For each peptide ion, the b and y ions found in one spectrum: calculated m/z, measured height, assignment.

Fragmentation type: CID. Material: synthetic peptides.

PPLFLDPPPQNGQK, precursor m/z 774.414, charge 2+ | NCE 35
275.171 Th / 16 "y2"
308.197 Th / 23 "b3"
332.193 Th / 10 "y3"
433.230 Th / 12 "y8²⁺"
446.236 Th / 31 "y4"
455.265 Th / 30 "b4"
547.285 Th / 51 "y10²⁺"
568.349 Th / 63 "b5"
574.294 Th / 10 "y5"
671.347 Th / 89 "y6"
677.362 Th / 111 "y12²⁺"
683.376 Th / 956 "b6"
768.400 Th / 17 "y7"
780.429 Th / 36 "b7"
865.453 Th / 999 "y8"
877.482 Th / 24 "b8"
974.535 Th / 11 "b9"
980.480 Th / 55 "y9"
1093.564 Th / 11 "y10"
1102.593 Th / 28 "b10"
1216.636 Th / 45 "b11"
1240.632 Th / 17 "y11"
1273.658 Th / 36 "b12"
1353.716 Th / 2 "y12"
1401.716 Th / 30 "b13"
1450.769 Th / 1 "y13"

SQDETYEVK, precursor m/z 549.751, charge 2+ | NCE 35
216.098 Th / 120 "b2"
246.181 Th / 154 "y2"
269.647 Th / 2 "y4²⁺"
320.171 Th / 2 "y5²⁺"
331.125 Th / 75 "b3"
375.224 Th / 133 "y3"
442.206 Th / 4 "y7²⁺"
460.167 Th / 162 "b4"
506.235 Th / 89 "y8²⁺"
538.287 Th / 238 "y4"
561.215 Th / 60 "b5"
639.335 Th / 469 "y5"
724.278 Th / 69 "b6"
768.377 Th / 327 "y6"
853.321 Th / 134 "b7"
883.404 Th / 999 "y7"
952.389 Th / 169 "b8"
1011.463 Th / 5 "y8"

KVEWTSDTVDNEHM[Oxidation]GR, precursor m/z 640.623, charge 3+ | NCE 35
228.171 Th / 49 "b2"
232.140 Th / 58 "y2"
258.621 Th / 97 "y4²⁺"
272.150 Th / 12 "b4²⁺"
323.142 Th / 19 "y5²⁺"
357.213 Th / 105 "b3"
366.190 Th / 1 "b6²⁺"
379.176 Th / 126 "y3"
380.164 Th / 251 "y6²⁺"
437.677 Th / 149 "y7²⁺"
474.227 Th / 44 "b8²⁺"
487.211 Th / 81 "y8²⁺"
516.235 Th / 345 "y4"
537.735 Th / 387 "y9²⁺"
543.293 Th / 78 "b4"
581.275 Th / 83 "b10²⁺"
595.249 Th / 69 "y10²⁺"
638.765 Th / 2 "y11²⁺"
644.340 Th / 19 "b5"
645.277 Th / 25 "y5"
689.289 Th / 342 "y12²⁺"
702.818 Th / 46 "b12²⁺"
731.372 Th / 28 "b6"
759.320 Th / 201 "y6"
771.347 Th / 91 "b13²⁺"
782.328 Th / 513 "y13²⁺"
844.865 Th / 87 "b14²⁺"
846.850 Th / 790 "y14²⁺"
873.375 Th / 27 "b15²⁺"
874.347 Th / 399 "y7"
896.384 Th / 999 "y15²⁺"
947.447 Th / 145 "b8"
973.416 Th / 71 "y8"
1046.515 Th / 80 "b9"
1074.463 Th / 67 "y9"
1161.542 Th / 138 "b10"
1189.490 Th / 18 "y10"
1275.585 Th / 18 "b11"
1276.522 Th / 43 "y11"
1377.570 Th / 10 "y12"
1404.628 Th / 37 "b12"
1563.649 Th / 1 "y13"

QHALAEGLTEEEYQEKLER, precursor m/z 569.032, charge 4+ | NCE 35
169.085 Th / 2 "b3²⁺"
175.119 Th / 6 "y1"
209.126 Th / 2 "y3²⁺"
261.145 Th / 5 "b5²⁺"
266.125 Th / 4 "b2"
268.152 Th / 2 "y6³⁺"
273.174 Th / 4 "y4²⁺"
304.162 Th / 5 "y2"
322.507 Th / 1 "y7³⁺"
325.666 Th / 34 "b6²⁺"
337.162 Th / 6 "b3"
337.695 Th / 5 "y5²⁺"
354.177 Th / 30 "b7²⁺"
401.725 Th / 111 "y6²⁺"
408.535 Th / 4 "y9³⁺"
410.719 Th / 233 "b8²⁺"
417.246 Th / 12 "y3"
450.246 Th / 17 "b4"
451.549 Th / 32 "y10³⁺"
461.243 Th / 254 "b9²⁺"
483.256 Th / 107 "y7²⁺"
485.232 Th / 602 "y11³⁺"
521.283 Th / 29 "b5"
522.926 Th / 74 "y12³⁺"
525.764 Th / 125 "b10²⁺"
541.934 Th / 124 "y13³⁺"
545.341 Th / 15 "y4"
547.777 Th / 140 "y8²⁺"
590.286 Th / 41 "b11²⁺"
608.627 Th / 18 "y15³⁺"
612.299 Th / 222 "y9²⁺"
619.627 Th / 9 "b16³⁺"
650.326 Th / 53 "b6"
654.807 Th / 47 "b12²⁺"
657.322 Th / 5 "b17³⁺"
670.000 Th / 7 "y17³⁺"
674.383 Th / 7 "y5"
676.820 Th / 582 "y10²⁺"
700.336 Th / 12 "b18³⁺"
707.347 Th / 107 "b7"
715.687 Th / 32 "y18³⁺"
727.344 Th / 999 "y11²⁺"
736.339 Th / 17 "b13²⁺"
783.886 Th / 33 "y12²⁺"
800.368 Th / 5 "b14²⁺"
802.442 Th / 17 "y6"
812.397 Th / 101 "y13²⁺"
820.431 Th / 138 "b8"
864.889 Th / 4 "b15²⁺"
876.918 Th / 8 "y14²⁺"
912.437 Th / 6 "y15²⁺"
921.479 Th / 15 "b9"
928.937 Th / 4 "b16²⁺"
965.505 Th / 2 "y7"
985.479 Th / 1 "b17²⁺"
1050.521 Th / 1 "b10"
1073.027 Th / 1 "y18²⁺"
1179.564 Th / 1 "b11"

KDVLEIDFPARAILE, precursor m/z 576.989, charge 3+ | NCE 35
244.129 Th / 1 "b2"
261.145 Th / 96 "y2"
293.166 Th / 1 "b5²⁺"
301.187 Th / 1 "y5²⁺"
343.198 Th / 3 "b3"
349.708 Th / 1 "b6²⁺"
374.229 Th / 4 "y3"
385.232 Th / 167 "y7²⁺"
407.221 Th / 8 "b7²⁺"
445.266 Th / 6 "y4"
456.282 Th / 5 "b4"
458.766 Th / 59 "y8²⁺"
480.755 Th / 73 "b8²⁺"
516.280 Th / 7 "y9²⁺"
529.282 Th / 17 "b9²⁺"
564.800 Th / 8 "b10²⁺"
585.324 Th / 17 "b5"
601.367 Th / 7 "y5"
637.343 Th / 2 "y11²⁺"
642.851 Th / 26 "b11²⁺"
672.404 Th / 19 "y6"
678.370 Th / 42 "b12²⁺"
693.885 Th / 1 "y12²⁺"
698.408 Th / 11 "b6"
734.912 Th / 701 "b13²⁺"
769.457 Th / 132 "y7"
791.454 Th / 999 "b14²⁺"
800.933 Th / 4 "y14²⁺"
813.435 Th / 72 "b7"
916.525 Th / 7 "y8"
960.504 Th / 65 "b8"
1031.552 Th / 3 "y9"
1128.594 Th / 1 "b10"
1144.636 Th / 1 "y10"
1273.679 Th / 1 "y11"

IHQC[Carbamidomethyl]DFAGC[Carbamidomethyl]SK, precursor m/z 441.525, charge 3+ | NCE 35
147.113 Th / 10 "y1"
197.591 Th / 2 "y3²⁺"
226.102 Th / 23 "y4²⁺"
234.145 Th / 17 "y2"
251.150 Th / 29 "b2"
261.621 Th / 141 "y5²⁺"
270.123 Th / 11 "b4²⁺"
327.637 Th / 265 "b5²⁺"
335.155 Th / 174 "y6²⁺"
379.209 Th / 28 "b3"
392.668 Th / 130 "y7²⁺"
394.175 Th / 39 "y3"
401.171 Th / 735 "b6²⁺"
451.197 Th / 999 "y4"
465.200 Th / 6 "b8²⁺"
522.234 Th / 839 "y5"
536.713 Th / 43 "y9²⁺"
539.240 Th / 36 "b4"
545.216 Th / 26 "b9²⁺"
605.242 Th / 11 "y10²⁺"
654.266 Th / 216 "b5"
669.302 Th / 123 "y6"
784.329 Th / 13 "y7"
801.335 Th / 93 "b6"
872.372 Th / 5 "b7"
929.393 Th / 1 "b8"

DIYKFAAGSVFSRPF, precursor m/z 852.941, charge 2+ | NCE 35
263.139 Th / 39 "y2"
392.182 Th / 60 "b3"
405.213 Th / 5 "b7²⁺"
419.240 Th / 48 "y3"
420.224 Th / 8 "y7²⁺"
477.240 Th / 2 "b9²⁺"
506.272 Th / 124 "y4"
520.277 Th / 54 "b4"
526.774 Th / 3 "b10²⁺"
593.306 Th / 6 "y11²⁺"
653.341 Th / 287 "y5"
657.354 Th / 310 "y12²⁺"
667.345 Th / 235 "b5"
721.875 Th / 316 "b13²⁺"
738.382 Th / 400 "b6"
738.885 Th / 400 "y13²⁺"
752.409 Th / 149 "y6"
770.401 Th / 50 "b14²⁺"
795.427 Th / 137 "y14²⁺"
809.419 Th / 208 "b7"
839.441 Th / 156 "y7"
866.441 Th / 30 "b8"
896.462 Th / 809 "y8"
953.473 Th / 35 "b9"
967.500 Th / 626 "y9"
1038.537 Th / 906 "y10"
1052.541 Th / 67 "b10"
1185.605 Th / 999 "y11"
1199.609 Th / 46 "b11"
1286.642 Th / 31 "b12"
1313.700 Th / 84 "y12"
1442.743 Th / 112 "b13"
1476.763 Th / 17 "y13"

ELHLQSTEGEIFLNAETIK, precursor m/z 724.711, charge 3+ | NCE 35
243.134 Th / 9 "b2"
260.197 Th / 41 "y2"
281.166 Th / 3 "y5²⁺"
311.171 Th / 7 "b5²⁺"
338.187 Th / 4 "y6²⁺"
361.245 Th / 234 "y3"
380.193 Th / 22 "b3"
405.211 Th / 11 "b7²⁺"
468.263 Th / 170 "y8²⁺"
469.733 Th / 25 "b8²⁺"
490.287 Th / 341 "y4"
493.277 Th / 14 "b4"
498.243 Th / 33 "b9²⁺"
524.805 Th / 209 "y9²⁺"
561.324 Th / 205 "y5"
562.765 Th / 452 "b10²⁺"
589.327 Th / 36 "y10²⁺"
617.838 Th / 65 "y11²⁺"
619.307 Th / 528 "b11²⁺"
621.336 Th / 75 "b5"
675.367 Th / 999 "y6"
682.359 Th / 56 "y12²⁺"
692.841 Th / 919 "b12²⁺"
708.367 Th / 61 "b6"
732.883 Th / 13 "y13²⁺"
749.383 Th / 609 "b13²⁺"
776.399 Th / 45 "y14²⁺"
788.451 Th / 691 "y7"
806.404 Th / 189 "b14²⁺"
809.415 Th / 77 "b7"
840.428 Th / 16 "y15²⁺"
841.923 Th / 281 "b15²⁺"
896.970 Th / 7 "y16²⁺"
906.444 Th / 632 "b16²⁺"
935.520 Th / 998 "y8"
938.458 Th / 95 "b8"
956.968 Th / 203 "b17²⁺"
965.499 Th / 30 "y17²⁺"
995.479 Th / 125 "b9"
1013.510 Th / 485 "b18²⁺"
1022.042 Th / 20 "y18²⁺"
1048.604 Th / 142 "y9"
1124.522 Th / 366 "b10"
1177.646 Th / 14 "y10"
1234.668 Th / 23 "y11"
1237.606 Th / 160 "b11"
1363.710 Th / 1 "y12"
1384.674 Th / 26 "b12"
1497.758 Th / 2 "b13"
1611.801 Th / 1 "b14"

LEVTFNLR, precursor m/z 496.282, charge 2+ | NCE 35
175.119 Th / 31 "y1"
243.134 Th / 525 "b2"
275.161 Th / 5 "y4²⁺"
288.203 Th / 25 "y2"
342.202 Th / 172 "b3"
375.219 Th / 63 "y6²⁺"
402.246 Th / 83 "y3"
439.740 Th / 15 "y7²⁺"
443.250 Th / 89 "b4"
549.314 Th / 165 "y4"
590.318 Th / 31 "b5"
650.362 Th / 431 "y5"
704.361 Th / 11 "b6"
749.430 Th / 999 "y6"
817.445 Th / 11 "b7"
878.473 Th / 40 "y7"

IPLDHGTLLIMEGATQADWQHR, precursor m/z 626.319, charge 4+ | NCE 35
209.443 Th / 2 "y4³⁺"
211.144 Th / 17 "b2"
220.622 Th / 2 "y3²⁺"
271.465 Th / 4 "y6³⁺"
312.178 Th / 20 "y2"
313.662 Th / 34 "y4²⁺"
314.151 Th / 21 "y7³⁺"
317.171 Th / 10 "b6²⁺"
324.228 Th / 6 "b3"
367.695 Th / 24 "b7²⁺"
371.175 Th / 9 "y5²⁺"
371.513 Th / 9 "y9³⁺"
390.520 Th / 1 "y10³⁺"
406.694 Th / 28 "y6²⁺"
424.237 Th / 134 "b8²⁺"
433.534 Th / 20 "y11³⁺"
439.255 Th / 7 "b4"
440.236 Th / 43 "y3"
477.214 Th / 203 "y12³⁺"
480.779 Th / 293 "b9²⁺"
514.909 Th / 164 "y13³⁺"
521.247 Th / 57 "y8²⁺"
537.321 Th / 186 "b10²⁺"
552.603 Th / 51 "y14³⁺"
556.765 Th / 72 "y9²⁺"
576.314 Th / 116 "b5"
585.276 Th / 360 "y10²⁺"
590.298 Th / 43 "y15³⁺"
626.316 Th / 1 "y4"
633.336 Th / 17 "b6"
649.797 Th / 504 "y11²⁺"
667.363 Th / 132 "b12²⁺"
688.674 Th / 36 "y18³⁺"
695.874 Th / 70 "b13²⁺"
715.318 Th / 999 "y12²⁺"
727.016 Th / 36 "y19³⁺"
731.392 Th / 27 "b14²⁺"
734.383 Th / 67 "b7"
741.343 Th / 17 "y5"
764.711 Th / 124 "y20³⁺"
771.860 Th / 586 "y13²⁺"
776.720 Th / 13 "b21³⁺"
781.916 Th / 65 "b15²⁺"
797.062 Th / 467 "y21³⁺"
812.380 Th / 20 "y6"
828.402 Th / 144 "y14²⁺"
847.467 Th / 206 "b8"
881.464 Th / 11 "b17²⁺"
935.467 Th / 5 "y16²⁺"
938.977 Th / 14 "b18²⁺"
940.438 Th / 10 "y7"
960.551 Th / 226 "b9"
1032.508 Th / 6 "y18²⁺"
1041.486 Th / 13 "y8"
1073.635 Th / 80 "b10"
1164.576 Th / 2 "b21²⁺"
1169.545 Th / 1 "y10"
1204.676 Th / 9 "b11"
1429.628 Th / 1 "y12"